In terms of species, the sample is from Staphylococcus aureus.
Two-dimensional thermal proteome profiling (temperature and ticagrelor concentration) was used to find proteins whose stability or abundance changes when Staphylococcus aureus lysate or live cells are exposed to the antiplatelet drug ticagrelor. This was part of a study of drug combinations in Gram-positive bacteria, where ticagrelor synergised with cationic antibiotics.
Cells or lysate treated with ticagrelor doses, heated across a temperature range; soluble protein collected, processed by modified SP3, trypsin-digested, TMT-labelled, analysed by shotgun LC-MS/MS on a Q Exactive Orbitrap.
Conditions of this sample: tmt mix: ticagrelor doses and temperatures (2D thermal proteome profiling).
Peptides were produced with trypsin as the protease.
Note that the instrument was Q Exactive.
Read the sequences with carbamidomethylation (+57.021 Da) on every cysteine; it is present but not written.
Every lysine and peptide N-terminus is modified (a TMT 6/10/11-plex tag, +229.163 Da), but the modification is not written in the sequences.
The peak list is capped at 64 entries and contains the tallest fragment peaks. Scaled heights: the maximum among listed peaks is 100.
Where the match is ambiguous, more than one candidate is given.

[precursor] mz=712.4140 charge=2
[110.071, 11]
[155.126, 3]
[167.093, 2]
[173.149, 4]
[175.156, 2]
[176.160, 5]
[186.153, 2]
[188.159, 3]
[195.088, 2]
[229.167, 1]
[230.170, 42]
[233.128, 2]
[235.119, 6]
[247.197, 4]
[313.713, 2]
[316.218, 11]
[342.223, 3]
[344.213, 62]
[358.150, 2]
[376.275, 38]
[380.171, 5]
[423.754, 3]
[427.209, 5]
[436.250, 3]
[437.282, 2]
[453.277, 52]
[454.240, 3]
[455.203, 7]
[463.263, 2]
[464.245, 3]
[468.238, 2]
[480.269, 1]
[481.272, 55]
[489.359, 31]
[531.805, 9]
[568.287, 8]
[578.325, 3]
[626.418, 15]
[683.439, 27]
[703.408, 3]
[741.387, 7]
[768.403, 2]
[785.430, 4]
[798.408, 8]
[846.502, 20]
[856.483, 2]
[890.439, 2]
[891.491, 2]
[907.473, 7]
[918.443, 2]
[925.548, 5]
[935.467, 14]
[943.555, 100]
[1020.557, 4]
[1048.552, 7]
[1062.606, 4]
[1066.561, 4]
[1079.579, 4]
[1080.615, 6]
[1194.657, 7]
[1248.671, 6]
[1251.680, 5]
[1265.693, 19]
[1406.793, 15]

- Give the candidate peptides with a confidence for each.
  1. NHPYGHLK, 0.99

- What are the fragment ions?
  y1 at 376.275; y2 at 489.359; y3 at 626.418; y4 at 683.439; y4²⁺ at 342.223; y5 at 846.502; y5²⁺ at 423.754; y6 at 943.555; y7 at 1080.615; b1 at 344.213; b2 at 481.272; b3 at 578.325; b4 at 741.387; b5 at 798.408; b6 at 935.467; b6²⁺ at 468.238; b7 at 1048.552; b2-H2O at 463.263; b2-NH3 at 464.245; b6-NH3 at 918.443; a1 at 316.218; a2 at 453.277; a6 at 907.473; a7 at 1020.557; precursor-H2O²⁺ at 703.408; internal-GH-CO at 167.093; internal-GH at 195.088; internal-HP at 235.119; internal-YGH at 358.150; internal-HPYG at 455.203; internal-PYGHL at 568.287; Imm-H at 110.071; tag ion at 230.170

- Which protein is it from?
  Ferrous-iron efflux pump FieF (fieF, A0A6N3BVG0), residues 71 to 78; number of other genes with the same peptide: 7.

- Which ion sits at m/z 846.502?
  The peak at m/z 846.502 belongs to y5, i.e. the last 5 residues (YGHLK), charge 1+.